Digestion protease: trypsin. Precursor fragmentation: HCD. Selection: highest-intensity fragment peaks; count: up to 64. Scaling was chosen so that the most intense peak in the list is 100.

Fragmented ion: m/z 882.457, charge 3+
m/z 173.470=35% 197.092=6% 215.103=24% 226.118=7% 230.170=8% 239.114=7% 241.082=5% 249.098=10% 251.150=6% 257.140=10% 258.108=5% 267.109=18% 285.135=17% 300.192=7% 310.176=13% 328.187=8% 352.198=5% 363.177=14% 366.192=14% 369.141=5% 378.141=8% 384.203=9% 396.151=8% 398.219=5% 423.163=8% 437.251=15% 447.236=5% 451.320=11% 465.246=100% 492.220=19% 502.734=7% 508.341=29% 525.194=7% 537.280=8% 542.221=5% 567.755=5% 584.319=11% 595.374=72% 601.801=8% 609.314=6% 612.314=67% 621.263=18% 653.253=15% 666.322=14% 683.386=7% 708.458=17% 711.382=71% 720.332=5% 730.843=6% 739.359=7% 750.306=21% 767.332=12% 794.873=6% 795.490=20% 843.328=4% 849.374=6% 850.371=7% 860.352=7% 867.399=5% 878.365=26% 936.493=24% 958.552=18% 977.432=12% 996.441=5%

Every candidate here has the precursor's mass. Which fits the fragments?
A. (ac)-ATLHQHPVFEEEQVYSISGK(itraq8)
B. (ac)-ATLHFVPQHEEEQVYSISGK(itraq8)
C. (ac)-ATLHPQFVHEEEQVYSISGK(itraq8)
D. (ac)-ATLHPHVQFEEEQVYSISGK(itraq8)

B: (ac)-ATLHFVPQHEEEQVYSISGK(itraq8).

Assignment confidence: 99%
Peak labels:
* 197.092 = b2-H2O
* 215.103 = b2
* 226.118 = internal PQ
* 239.114 = internal HE-CO
* 249.098 = internal HE-H2O
* 251.150 = internal LH
* 257.140 = internal HF-CO
* 258.108 = internal EQ
* 267.109 = internal HE
* 285.135 = internal HF
* 300.192 = a3
* 310.176 = b3-H2O
* 328.187 = b3
* 352.198 = internal TLH
* 363.177 = internal PQH
* 378.141 = internal HEE-H2O
* 384.203 = internal HFV
* 396.151 = internal HEE
* 398.219 = internal LHF
* 437.251 = a4
* 447.236 = b4-H2O
* 451.320 = y1
* 465.246 = b4
* 492.220 = internal PQHE
* 508.341 = y2
* 525.194 = internal HEEE
* 537.280 = b9^2+
* 584.319 = a5
* 595.374 = y3
* 601.801 = b10^2+
* 612.314 = b5
* 621.263 = internal PQHEE
* 666.322 = b11^2+
* 683.386 = a6
* 708.458 = y4
* 711.382 = b6
* 730.843 = b12^2+
* 750.306 = internal PQHEEE
* 794.873 = b13^2+
* 795.490 = y5
* 936.493 = b8
* 958.552 = y6